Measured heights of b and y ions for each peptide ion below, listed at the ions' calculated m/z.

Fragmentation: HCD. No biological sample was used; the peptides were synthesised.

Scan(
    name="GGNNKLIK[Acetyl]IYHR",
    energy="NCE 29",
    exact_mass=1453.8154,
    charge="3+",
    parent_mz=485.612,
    ions=[
    (115.050,10.00,"b2"),
    (156.593,2.00,"y2++"),
    (175.119,28.00,"y1"),
    (229.093,4.00,"b3"),
    (238.124,15.00,"y3++"),
    (294.666,7.00,"y4++"),
    (312.178,30.00,"y2"),
    (343.136,2.00,"b4"),
    (379.719,27.00,"y5++"),
    (434.256,11.00,"b8++"),
    (436.261,12.00,"y6++"),
    (471.231,10.00,"b5"),
    (475.241,100.00,"y3"),
    (492.803,16.00,"y7++"),
    (556.851,17.00,"y8++"),
    (584.315,40.99,"b6"),
    (588.325,99.02,"y4"),
    (613.872,18.01,"y9++"),
    (670.893,15.00,"y10++"),
    (697.399,34.01,"b7"),
    (758.431,58.98,"y5"),
    (867.505,23.00,"b8"),
    (871.515,15.00,"y6"),
    (984.599,9.00,"y7")
]
)

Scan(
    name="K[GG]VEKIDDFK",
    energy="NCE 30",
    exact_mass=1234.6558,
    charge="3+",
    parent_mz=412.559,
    ions=[
    (147.113,28.00,"y1"),
    (294.181,100.00,"y2"),
    (319.163,3.00,"y5++"),
    (342.214,3.00,"b2"),
    (383.211,7.00,"y6++"),
    (409.208,13.00,"y3"),
    (414.235,11.00,"b6++"),
    (447.732,9.00,"y7++"),
    (471.256,4.00,"b3"),
    (471.748,2.00,"b7++"),
    (497.266,18.01,"y8++"),
    (524.235,32.01,"y4"),
    (599.351,2.00,"b4"),
    (637.319,20.00,"y5"),
    (712.435,1.00,"b5"),
    (765.414,9.00,"y6"),
    (894.457,12.00,"y7"),
    (993.525,6.00,"y8")
]
)

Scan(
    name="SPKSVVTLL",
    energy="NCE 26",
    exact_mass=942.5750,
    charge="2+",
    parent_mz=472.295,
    ions=[
    (132.102,35.01,"y1"),
    (185.092,2.00,"b2"),
    (245.186,32.01,"y2"),
    (313.187,2.00,"b3"),
    (346.234,4.00,"y3"),
    (350.205,15.00,"b7++"),
    (400.219,1.00,"b4"),
    (406.747,5.00,"b8++"),
    (499.287,6.00,"b5"),
    (598.356,29.00,"b6"),
    (699.404,100.00,"b7"),
    (759.497,1.00,"y7"),
    (812.488,39.99,"b8")
]
)

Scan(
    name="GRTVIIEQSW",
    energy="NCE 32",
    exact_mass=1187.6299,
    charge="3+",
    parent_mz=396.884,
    ions=[
    (205.097,100.00,"y1"),
    (264.169,5.00,"b5++"),
    (292.129,27.00,"y2"),
    (320.711,18.99,"b6++"),
    (385.232,49.00,"b7++"),
    (449.261,37.99,"b8++"),
    (492.777,32.01,"b9++"),
    (527.330,15.00,"b5"),
    (640.414,22.00,"b6"),
    (769.457,83.01,"b7"),
    (897.515,15.00,"b8")
]
)

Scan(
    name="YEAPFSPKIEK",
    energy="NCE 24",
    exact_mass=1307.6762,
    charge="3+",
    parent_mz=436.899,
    ions=[
    (147.113,5.00,"y1"),
    (276.155,2.00,"y2"),
    (293.113,35.01,"b2"),
    (307.697,3.00,"y5++"),
    (351.213,2.00,"y6++"),
    (364.150,5.00,"b3"),
    (389.239,2.00,"y3"),
    (424.747,4.00,"y7++"),
    (461.203,1.00,"b4"),
    (473.274,97.02,"y8++"),
    (508.792,100.00,"y9++"),
    (517.334,1.00,"y4"),
    (573.314,18.99,"y10++"),
    (608.271,1.00,"b5"),
    (614.387,11.00,"y5"),
    (701.419,12.00,"y6"),
    (848.488,11.00,"y7"),
    (945.540,5.00,"y8")
]
)

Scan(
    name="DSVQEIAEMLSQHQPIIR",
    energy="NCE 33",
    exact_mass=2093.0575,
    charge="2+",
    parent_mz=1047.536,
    ions=[
    (175.119,28.00,"y1"),
    (203.066,7.00,"b2"),
    (288.203,9.00,"y2"),
    (302.135,11.00,"b3"),
    (401.287,3.00,"y3"),
    (430.193,23.00,"b4"),
    (498.340,100.00,"y4"),
    (546.320,2.00,"y9++"),
    (559.236,58.01,"b5"),
    (611.840,2.00,"y10++"),
    (626.398,32.01,"y5"),
    (672.320,18.01,"b6"),
    (676.361,2.00,"y11++"),
    (711.880,9.00,"y12++"),
    (743.357,11.00,"b7"),
    (763.457,35.01,"y6"),
    (768.422,8.00,"y13++"),
    (832.943,6.00,"y14++"),
    (872.400,14.00,"b8"),
    (891.516,18.99,"y7"),
    (896.972,12.00,"y15++"),
    (946.507,3.00,"y16++"),
    (978.548,62.01,"y8"),
    (990.023,6.00,"y17++"),
    (1003.440,9.00,"b9"),
    (1091.632,38.99,"y9"),
    (1116.524,5.00,"b10"),
    (1203.556,2.00,"b11"),
    (1222.672,38.99,"y10"),
    (1351.715,35.01,"y11"),
    (1422.752,73.00,"y12"),
    (1468.674,5.00,"b13"),
    (1535.836,24.00,"y13"),
    (1596.732,11.00,"b14"),
    (1664.879,15.00,"y14"),
    (1792.937,3.00,"y15"),
    (1919.953,3.00,"b17")
]
)

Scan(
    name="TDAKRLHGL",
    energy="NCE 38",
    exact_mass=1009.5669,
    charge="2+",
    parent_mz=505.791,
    ions=[
    (132.102,15.00,"y1"),
    (189.123,25.00,"y2"),
    (217.082,56.98,"b2"),
    (288.119,5.00,"b3"),
    (326.182,34.01,"y3"),
    (362.235,12.00,"y6++"),
    (397.753,100.00,"y7++"),
    (411.733,66.99,"b7++"),
    (439.266,5.00,"y4"),
    (440.243,22.00,"b8++"),
    (455.267,33.01,"y8++"),
    (572.315,22.00,"b5"),
    (595.367,42.99,"y5"),
    (685.399,9.00,"b6"),
    (723.462,43.99,"y6"),
    (794.500,75.00,"y7"),
    (822.458,16.00,"b7"),
    (909.526,22.00,"y8")
]
)

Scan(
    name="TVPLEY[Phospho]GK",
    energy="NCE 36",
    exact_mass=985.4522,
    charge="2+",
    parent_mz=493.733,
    ions=[
    (147.113,11.00,"y1"),
    (201.123,22.00,"b2"),
    (204.134,12.00,"y2"),
    (345.149,2.00,"y5++"),
    (393.675,64.99,"y6++"),
    (447.164,68.02,"y3"),
    (576.207,75.98,"y4"),
    (689.291,100.00,"y5"),
    (786.343,64.99,"y6")
]
)

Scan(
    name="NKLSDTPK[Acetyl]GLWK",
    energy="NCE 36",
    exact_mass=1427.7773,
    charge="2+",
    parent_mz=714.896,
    ions=[
    (147.113,23.00,"y1"),
    (243.145,70.02,"b2"),
    (333.192,38.99,"y2"),
    (356.229,50.00,"b3"),
    (443.261,10.00,"b4"),
    (446.276,12.00,"y3"),
    (503.298,50.00,"y4"),
    (558.288,3.00,"b5"),
    (657.874,10.00,"y11++"),
    (659.336,4.00,"b6"),
    (673.403,10.00,"y5"),
    (770.456,87.99,"y6"),
    (871.504,49.00,"y7"),
    (983.516,3.00,"b9"),
    (986.531,23.00,"y8"),
    (1073.563,100.00,"y9"),
    (1096.600,3.00,"b10"),
    (1186.647,68.02,"y10")
]
)

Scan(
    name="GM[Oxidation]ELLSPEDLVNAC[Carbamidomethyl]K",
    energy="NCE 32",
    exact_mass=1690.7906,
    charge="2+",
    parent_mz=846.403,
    ions=[
    (147.113,6.00,"y1"),
    (205.064,60.01,"b2"),
    (307.143,18.99,"y2"),
    (334.107,100.00,"b3"),
    (378.181,13.00,"y3"),
    (447.191,43.99,"b4"),
    (492.223,56.98,"y4"),
    (523.253,7.00,"y9++"),
    (560.275,10.00,"b5"),
    (566.769,2.00,"y10++"),
    (591.292,20.00,"y5"),
    (623.311,3.00,"y11++"),
    (647.307,9.00,"b6"),
    (704.376,18.99,"y6"),
    (819.403,11.00,"y7"),
    (948.445,5.00,"y8"),
    (1045.498,99.02,"y9"),
    (1132.530,89.01,"y10"),
    (1245.614,33.01,"y11"),
    (1358.698,7.00,"y12"),
    (1487.741,5.00,"y13")
]
)

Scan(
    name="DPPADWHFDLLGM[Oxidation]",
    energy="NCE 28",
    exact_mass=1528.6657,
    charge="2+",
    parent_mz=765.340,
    ions=[
    (166.053,81.98,"y1"),
    (213.087,29.00,"b2"),
    (223.075,100.00,"y2"),
    (310.140,8.00,"b3"),
    (336.159,28.00,"y3"),
    (381.177,9.00,"b4"),
    (564.270,6.00,"y5"),
    (659.300,20.00,"y11++"),
    (682.817,11.00,"b12++"),
    (707.827,24.00,"y12++"),
    (966.410,9.00,"b8"),
    (1034.476,11.00,"y8"),
    (1081.437,8.00,"b9"),
    (1149.503,10.00,"y9"),
    (1194.521,18.99,"b10"),
    (1307.605,35.01,"b11"),
    (1317.593,60.99,"y11"),
    (1364.627,11.00,"b12")
]
)

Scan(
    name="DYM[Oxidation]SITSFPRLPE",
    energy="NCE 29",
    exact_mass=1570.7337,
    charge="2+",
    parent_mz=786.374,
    ions=[
    (148.060,1.00,"y1"),
    (245.113,31.01,"y2"),
    (279.098,6.00,"b2"),
    (358.197,2.00,"y3"),
    (426.133,27.00,"b3"),
    (513.165,15.00,"b4"),
    (514.298,5.00,"y4"),
    (611.351,66.02,"y5"),
    (626.249,3.00,"b5"),
    (647.329,2.00,"y11++"),
    (727.297,4.00,"b6"),
    (758.420,22.00,"y6"),
    (845.452,34.01,"y7"),
    (946.499,100.00,"y8"),
    (1059.583,14.00,"y9"),
    (1146.615,26.00,"y10"),
    (1214.551,2.00,"b10"),
    (1293.651,2.00,"y11"),
    (1327.635,5.00,"b11")
]
)